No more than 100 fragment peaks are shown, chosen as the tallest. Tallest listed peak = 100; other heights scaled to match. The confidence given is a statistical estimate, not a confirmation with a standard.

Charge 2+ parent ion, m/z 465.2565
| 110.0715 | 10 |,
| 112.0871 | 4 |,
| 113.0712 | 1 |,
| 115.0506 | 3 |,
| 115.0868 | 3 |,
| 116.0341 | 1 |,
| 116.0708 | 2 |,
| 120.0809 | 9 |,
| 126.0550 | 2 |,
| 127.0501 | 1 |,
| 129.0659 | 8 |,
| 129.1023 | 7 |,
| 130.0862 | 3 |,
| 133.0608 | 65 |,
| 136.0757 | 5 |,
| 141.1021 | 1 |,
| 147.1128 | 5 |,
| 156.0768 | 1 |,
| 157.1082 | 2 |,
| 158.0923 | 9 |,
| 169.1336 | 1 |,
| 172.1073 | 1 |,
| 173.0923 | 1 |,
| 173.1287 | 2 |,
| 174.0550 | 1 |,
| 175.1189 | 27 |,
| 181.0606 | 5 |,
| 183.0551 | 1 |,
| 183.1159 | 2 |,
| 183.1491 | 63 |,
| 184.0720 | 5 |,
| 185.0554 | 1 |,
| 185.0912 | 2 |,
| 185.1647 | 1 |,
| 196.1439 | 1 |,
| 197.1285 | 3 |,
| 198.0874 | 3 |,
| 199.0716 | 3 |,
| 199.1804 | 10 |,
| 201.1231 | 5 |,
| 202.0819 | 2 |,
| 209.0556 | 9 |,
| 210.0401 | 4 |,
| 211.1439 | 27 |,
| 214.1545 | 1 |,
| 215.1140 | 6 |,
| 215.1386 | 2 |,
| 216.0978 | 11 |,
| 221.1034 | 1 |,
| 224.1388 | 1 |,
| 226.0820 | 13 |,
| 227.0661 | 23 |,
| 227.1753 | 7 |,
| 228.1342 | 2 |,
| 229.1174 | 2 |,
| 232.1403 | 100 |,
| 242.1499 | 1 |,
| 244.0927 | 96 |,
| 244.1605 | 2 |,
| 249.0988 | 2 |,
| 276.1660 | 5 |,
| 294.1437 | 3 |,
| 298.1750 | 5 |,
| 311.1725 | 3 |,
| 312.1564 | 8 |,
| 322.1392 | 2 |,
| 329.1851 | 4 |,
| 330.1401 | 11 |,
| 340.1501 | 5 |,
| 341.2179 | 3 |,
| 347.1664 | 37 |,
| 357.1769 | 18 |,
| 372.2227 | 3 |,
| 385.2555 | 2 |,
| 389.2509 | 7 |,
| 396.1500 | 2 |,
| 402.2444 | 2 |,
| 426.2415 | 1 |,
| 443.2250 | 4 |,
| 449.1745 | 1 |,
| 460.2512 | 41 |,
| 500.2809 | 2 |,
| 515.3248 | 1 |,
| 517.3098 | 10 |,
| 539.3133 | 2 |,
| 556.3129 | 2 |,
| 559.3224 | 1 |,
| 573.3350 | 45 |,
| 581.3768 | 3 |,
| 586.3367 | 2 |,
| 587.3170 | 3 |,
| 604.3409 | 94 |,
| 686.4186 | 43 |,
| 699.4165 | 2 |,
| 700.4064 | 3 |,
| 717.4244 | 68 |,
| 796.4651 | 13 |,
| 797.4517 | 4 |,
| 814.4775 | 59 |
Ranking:
1. DQLLIN[+0.9840]GR 99%
Mods: deamidation on N6
Theoretical neutral mass: 928.4978 Da
Mass error: +0.7 ppm
Backbone bonds with an ion: 7 of 7
Precursor neutral mass: 928.498 Da
Order not shown by the fragments: none
Fragment assignments: 232.1403 y2 | 244.0927 b2 | 814.4775 y7 | 573.3350 y5 | 686.4186 y6 | 460.2512 y4 | 347.1664 y3 | 175.1189 y1 | 227.0661 b2-NH3 | 357.1769 b3 | 226.0820 b2-H2O | 216.0978 a2 | 330.1401 y3-NH3 | 199.1804 int(LL-CO) | 158.0923 y1-NH3 | 227.1753 int(LL) | 215.1140 y2-NH3 | 201.1231 int(IN[+0.9840]-CO) | 340.1501 b3-NH3 | 443.2250 y4-NH3 | 797.4517 y7-NH3 | 329.1851 a3 | 112.0871 imm(R-NH3) | 229.1174 int(IN[+0.9840]) | 556.3129 y5-NH3 | 157.1082 y1-H2O | 242.1499 int(QL) | 214.1545 int(QL-CO)

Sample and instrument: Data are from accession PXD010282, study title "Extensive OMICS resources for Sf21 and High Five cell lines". The study's record names Spodoptera frugiperda and Trichoplusia ni. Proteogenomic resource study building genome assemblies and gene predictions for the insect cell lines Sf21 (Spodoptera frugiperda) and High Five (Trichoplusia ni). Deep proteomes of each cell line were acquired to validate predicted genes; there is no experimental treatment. The sample: strain: Sf21; material: cells; extract: tryptic peptides, high pH reversed-phase prefractionated; method: MaxQuant Andromeda peak list, HCD FTMS. Cleaved with trypsin. Multiply charged fragments may be listed at their singly charged m/z, since the data were charge-deconvoluted.